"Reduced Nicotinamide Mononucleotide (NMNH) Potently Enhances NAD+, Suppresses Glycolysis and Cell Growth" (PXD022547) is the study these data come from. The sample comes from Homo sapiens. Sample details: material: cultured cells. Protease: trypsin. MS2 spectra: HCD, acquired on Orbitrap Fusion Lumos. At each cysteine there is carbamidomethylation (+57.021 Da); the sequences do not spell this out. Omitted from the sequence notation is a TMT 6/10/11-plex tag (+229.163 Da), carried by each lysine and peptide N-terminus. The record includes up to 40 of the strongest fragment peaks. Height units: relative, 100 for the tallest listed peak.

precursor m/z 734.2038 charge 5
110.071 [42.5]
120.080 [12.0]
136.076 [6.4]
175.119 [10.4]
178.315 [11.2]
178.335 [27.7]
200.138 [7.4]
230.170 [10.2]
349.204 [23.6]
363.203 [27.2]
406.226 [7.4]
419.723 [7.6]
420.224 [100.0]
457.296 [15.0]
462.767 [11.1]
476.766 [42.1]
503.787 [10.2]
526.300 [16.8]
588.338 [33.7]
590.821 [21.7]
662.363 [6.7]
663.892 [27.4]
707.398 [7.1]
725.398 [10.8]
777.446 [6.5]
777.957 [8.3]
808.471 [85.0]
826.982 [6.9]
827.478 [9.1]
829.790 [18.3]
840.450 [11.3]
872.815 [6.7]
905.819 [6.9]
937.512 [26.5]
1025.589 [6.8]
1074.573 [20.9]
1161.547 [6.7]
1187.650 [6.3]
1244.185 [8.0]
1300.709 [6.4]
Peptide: LNMHNLVEPVNKDLEFQLHEPFLLYR
Conf.: fairly high
Alternatives: none found
Modifications: only the fixed ones
Formula: C164[13C]8H266N40[15N]2O44S
Calculated mass: 3665.9798 Da
Precursor mass error: +0.8 ppm
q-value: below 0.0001
Protein match: mRNA-decapping enzyme 1A (DCP1A, Q9NPI6)
Residues: 73-98
Residues whose order the peaks leave open: L1-N2, P9-Q17, P21-Y25
Fragment ions: 175.119 -> y1, 808.471 -> y6, 937.512 -> y7, 1074.573 -> y8, 1187.650 -> y9, 1244.185 -> y18^2, 829.790 -> y18^3, 872.815 -> y19^3, 905.819 -> y20^3, 457.296 -> b2, 588.338 -> b3, 725.398 -> b4, 363.203 -> b4^2, 420.224 -> b5^2, 476.766 -> b6^2, 526.300 -> b7^2, 590.821 -> b8^2, 110.071 -> immonium H, 120.080 -> immonium F, 136.076 -> immonium Y, 230.170 -> tag ion